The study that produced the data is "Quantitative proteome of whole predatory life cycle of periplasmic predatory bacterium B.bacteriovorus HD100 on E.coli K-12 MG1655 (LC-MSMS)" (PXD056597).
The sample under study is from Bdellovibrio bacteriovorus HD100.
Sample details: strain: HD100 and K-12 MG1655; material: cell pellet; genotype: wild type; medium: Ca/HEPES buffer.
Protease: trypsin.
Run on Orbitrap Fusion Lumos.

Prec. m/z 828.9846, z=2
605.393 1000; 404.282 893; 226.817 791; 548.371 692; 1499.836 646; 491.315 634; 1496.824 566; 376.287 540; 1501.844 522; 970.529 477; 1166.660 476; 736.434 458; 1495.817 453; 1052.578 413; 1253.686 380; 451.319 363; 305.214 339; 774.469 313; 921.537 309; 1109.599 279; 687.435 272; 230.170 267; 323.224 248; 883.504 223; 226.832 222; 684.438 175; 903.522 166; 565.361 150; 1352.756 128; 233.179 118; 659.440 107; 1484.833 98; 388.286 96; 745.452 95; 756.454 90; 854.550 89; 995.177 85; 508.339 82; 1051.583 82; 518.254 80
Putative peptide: (tmtpro)-VSPVSFMGPK(tmtpro) (very strong, 99%)
Modifications: a TMTpro tag on the N-terminus and a TMTpro tag on K10
Elemental formula: C64[13C]14H127N13[15N]4O19S
Calculated monoisotopic mass: 1655.9566 Da
Backbone bonds with an ion: 8 of 9
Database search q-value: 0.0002
Protein match: Hypothetical metallo hydrolase (Bd2858, Q6MJC3)
Taxon: Bdellovibrio bacteriovorus
Neutral mass: 1655.955 Da
Residues the ladder does not order: P3-V4
Assigned peaks: 605.393 [y3], 404.282 [b1], 548.371 [y2], 491.315 [b2], 376.287 [a1], 970.529 [y6], 1166.660 [y8], 736.434 [y4], 1052.578 [b7], 1253.686 [y9], 451.319 [y1], 305.214 [whole tag], 774.469 [b5], 921.537 [b6], 1109.599 [b8], 687.435 [b4], 883.504 [y5], 903.522 [b6-18], 659.440 [a4], 756.454 [b5-18], 1051.583 [y7-18]